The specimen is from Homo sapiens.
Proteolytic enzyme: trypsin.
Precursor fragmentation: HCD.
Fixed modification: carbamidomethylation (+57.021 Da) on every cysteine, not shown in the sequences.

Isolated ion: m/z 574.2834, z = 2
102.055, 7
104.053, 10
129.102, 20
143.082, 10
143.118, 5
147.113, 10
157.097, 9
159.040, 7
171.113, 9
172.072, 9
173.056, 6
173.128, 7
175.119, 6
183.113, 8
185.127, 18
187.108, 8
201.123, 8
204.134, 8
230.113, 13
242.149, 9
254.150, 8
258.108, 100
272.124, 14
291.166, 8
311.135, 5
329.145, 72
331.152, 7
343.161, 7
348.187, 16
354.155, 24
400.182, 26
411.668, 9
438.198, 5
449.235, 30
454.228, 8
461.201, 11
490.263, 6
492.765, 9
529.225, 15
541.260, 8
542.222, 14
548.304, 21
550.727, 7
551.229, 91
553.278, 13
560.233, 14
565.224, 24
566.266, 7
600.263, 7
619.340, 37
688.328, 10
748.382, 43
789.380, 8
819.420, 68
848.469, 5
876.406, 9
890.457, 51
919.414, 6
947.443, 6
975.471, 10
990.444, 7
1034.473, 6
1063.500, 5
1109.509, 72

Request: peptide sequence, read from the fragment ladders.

Precursor m/z 574.2834, charge 2+, neutral mass 1146.552 Da.

y-ion series, C-terminus onward, starting at 19.018 (water plus a proton):
y1 147.113: +128.095 = K
y2 204.134: +57.021 = G
y3 291.166: +87.032 = S
y4 348.187: +57.021 = G
y5 449.235: +101.048 = T
y6 548.304: +99.069 = V
y7 619.340: +71.036 = A
y8 748.382: +129.042 = E
y9 819.420: +71.038 = A
y10 890.457: +71.037 = A
Whole peptide (MH+) minus the last y ion: 257.10 = perhaps A + W, or C(+57.02) + P, or E + Q (order unknown)

Take a proton (1.007) as the start and read the b series from the N-terminus:
b1 159.040: +158.033 = D with the terminal +43.01
b2 258.108: +99.068 = V
b3 329.145: +71.037 = A
b4 400.182: +71.037 = A
b5 529.225: +129.043 = E
b6 600.263: +71.038 = A

The spectrum is assigned to (carb)-DVAAEAVTGSGK, calculated mass 1146.552 Da.

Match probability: 99%
Peak labels: 102.055: E immonium; 129.102: y1-18; 143.082: internal AA; 143.118: internal VA-28; 147.113: y1; 159.040: b1; 171.113: internal VA; 173.128: internal VT-28; 183.113: internal VT-18; 187.108: y2-17; 201.123: internal VT; 204.134: y2; 230.113: a2; 242.149: internal VAA; 258.108: b2; 272.124: internal AAE; 291.166: y3; 311.135: b3-18; 329.145: b3; 343.161: internal AAEA; 348.187: y4; 400.182: b4; 449.235: y5; 529.225: b5; 548.304: y6; 600.263: b6; 619.340: y7; 748.382: y8; 819.420: y9; 890.457: y10